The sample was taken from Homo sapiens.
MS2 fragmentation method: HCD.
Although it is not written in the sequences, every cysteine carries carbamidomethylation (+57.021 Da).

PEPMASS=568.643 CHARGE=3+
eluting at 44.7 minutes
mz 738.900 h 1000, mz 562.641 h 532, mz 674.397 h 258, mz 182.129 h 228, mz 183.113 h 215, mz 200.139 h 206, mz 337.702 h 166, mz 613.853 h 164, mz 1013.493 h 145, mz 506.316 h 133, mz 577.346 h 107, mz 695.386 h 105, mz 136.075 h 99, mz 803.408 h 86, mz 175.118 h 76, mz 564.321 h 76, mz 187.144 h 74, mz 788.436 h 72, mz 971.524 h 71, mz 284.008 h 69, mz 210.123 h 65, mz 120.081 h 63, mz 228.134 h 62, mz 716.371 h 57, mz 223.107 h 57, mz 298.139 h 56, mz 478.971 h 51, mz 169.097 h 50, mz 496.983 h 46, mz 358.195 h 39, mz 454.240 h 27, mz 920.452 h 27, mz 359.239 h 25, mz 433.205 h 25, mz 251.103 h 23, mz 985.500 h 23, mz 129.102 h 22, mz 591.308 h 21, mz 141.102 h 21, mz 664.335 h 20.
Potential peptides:
* QVSYVRPAEPAFLAR, 0.99
Elemental formula: C78H122N22O21
Calculated monoisotopic mass: 1702.9155 Da
Cleavages seen: 10 of 14
Source protein: Uncharacterized protein KIAA1143 (KIAA1143, Q96AT1)
Protein positions: 6-20
Precursor neutral mass: 1702.907 Da
Order taken from the database: P7-E9, A11-F12, L13-A14
Peak annotations: 738.900 y13^2+, 562.641 parent-18^3+, 674.397 y6, 200.139 a2, 337.702 y6^2+, 613.853 y11^2+, 1013.493 b9-17, 577.346 y5, 695.386 y12^2+, 136.075 imm. Y, 175.118 y1, 564.321 y10^2+, 788.436 y14^2+, 971.524 y9, 210.123 b2-18, 120.081 imm. F, 228.134 b2, 716.371 b6-17, 223.107 int SY-28, 298.139 b3-17, 169.097 int PA, 358.195 b6-18^2+, 454.240 int RPAE, 359.239 y3, 251.103 int SY, 591.308 b11-17^2+, 141.102 int PA-28, 664.335 b12-18^2+